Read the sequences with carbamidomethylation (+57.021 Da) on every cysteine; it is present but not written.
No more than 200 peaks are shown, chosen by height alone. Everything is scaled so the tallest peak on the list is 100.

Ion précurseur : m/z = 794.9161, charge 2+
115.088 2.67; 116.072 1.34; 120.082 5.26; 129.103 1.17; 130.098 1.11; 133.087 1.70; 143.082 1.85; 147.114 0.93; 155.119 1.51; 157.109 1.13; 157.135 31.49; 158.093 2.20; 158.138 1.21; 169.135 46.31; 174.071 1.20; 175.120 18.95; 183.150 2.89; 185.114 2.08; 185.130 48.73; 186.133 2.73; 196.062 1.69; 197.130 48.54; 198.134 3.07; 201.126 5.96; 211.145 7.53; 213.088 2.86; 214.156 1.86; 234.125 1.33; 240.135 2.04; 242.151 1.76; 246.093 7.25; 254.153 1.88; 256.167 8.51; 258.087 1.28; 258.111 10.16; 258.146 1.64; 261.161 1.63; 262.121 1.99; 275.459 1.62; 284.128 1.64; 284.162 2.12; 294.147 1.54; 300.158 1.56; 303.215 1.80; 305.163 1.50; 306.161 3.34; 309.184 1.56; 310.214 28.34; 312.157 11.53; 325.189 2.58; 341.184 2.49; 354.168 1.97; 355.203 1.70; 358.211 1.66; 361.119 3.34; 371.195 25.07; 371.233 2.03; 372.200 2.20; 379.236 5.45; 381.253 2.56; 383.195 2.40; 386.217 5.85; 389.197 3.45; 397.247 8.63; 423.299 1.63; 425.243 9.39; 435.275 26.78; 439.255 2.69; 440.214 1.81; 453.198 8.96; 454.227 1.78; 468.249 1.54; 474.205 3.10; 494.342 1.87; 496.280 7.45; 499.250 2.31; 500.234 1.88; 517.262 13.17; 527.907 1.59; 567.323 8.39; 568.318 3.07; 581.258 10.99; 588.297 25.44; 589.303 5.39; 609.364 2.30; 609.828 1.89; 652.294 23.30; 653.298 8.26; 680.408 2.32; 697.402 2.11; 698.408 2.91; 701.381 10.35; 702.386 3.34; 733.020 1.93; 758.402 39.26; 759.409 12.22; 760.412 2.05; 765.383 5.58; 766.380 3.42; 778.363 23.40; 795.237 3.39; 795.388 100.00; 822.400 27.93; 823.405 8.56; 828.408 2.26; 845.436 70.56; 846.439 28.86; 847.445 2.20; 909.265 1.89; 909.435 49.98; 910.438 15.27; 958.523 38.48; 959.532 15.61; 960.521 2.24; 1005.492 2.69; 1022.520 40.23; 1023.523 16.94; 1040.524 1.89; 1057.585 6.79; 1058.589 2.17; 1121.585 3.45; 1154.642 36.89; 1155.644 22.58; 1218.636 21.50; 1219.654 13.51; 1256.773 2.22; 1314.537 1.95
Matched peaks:
y8-CH4SO	845.436
y8	909.435
b2	185.130
y9	1022.520
y7-CH4SO	758.402
y9-CH4SO	958.523
y11-CH4SO	1154.642
a2	157.135
y8-CH4SO iso1	846.439
int. PVL	310.214
y7	822.400
y5-CH4SO	588.297
b4	371.195
y5	652.294
y11-CH4SO iso1	1155.644
y11	1218.636
y1	175.120
y9 iso1	1023.523
y9-CH4SO iso1	959.532
y8 iso1	910.438
y4-CH4SO	517.262
y7-CH4SO iso1	759.409
int. DPV	312.157
y4	581.258
y6-CH4SO	701.381
int. AAD	258.111
int. DPVL	425.243
y3	453.198
int. PVLS	397.247
y7 iso1	823.405
b3	256.167
b6	567.323
y5 iso1	653.298
y10-CH4SO	1057.585
y6	765.383
y5-CH4SO iso1	589.303
y3-CH4SO	389.197
y10	1121.585
y6 iso1	766.380
y6-CH4SO iso1	702.386
y2	306.161
b2 iso1	186.133
y9-NH3	1005.492
int. ADPV	383.195
b7	680.408
b4 iso1	372.200
y1-NH3	158.093
y8-CH4SO iso2	847.445
y10-CH4SO iso1	1058.589
y7-CH4SO iso2	760.412
int. LSG-H2O	240.135
int. LSGL	371.233
y11^2	609.828
int. GLA	242.151
int. ADP	284.128
int. LSG	258.146
b5	468.249
a2 iso1	158.138
y1-H2O	157.109
Likeliest peptide: LAADPVLSGLAQM(+15.99)MR
Estimated probability: 0.85
Other possibilities: LAADPVLSGLAQMM(+15.99)R (0.10)
The peaks do not settle the modification site.
Modified residues: oxidation on M13 | Error: +4.0 ppm | Source protein: Activin receptor type-1-like (ACVRL1, P37023) | Location: 455-469 | Species: Homo sapiens

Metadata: Organism: Homo sapiens. The protease here was trypsin. The method of fragmentation was HCD.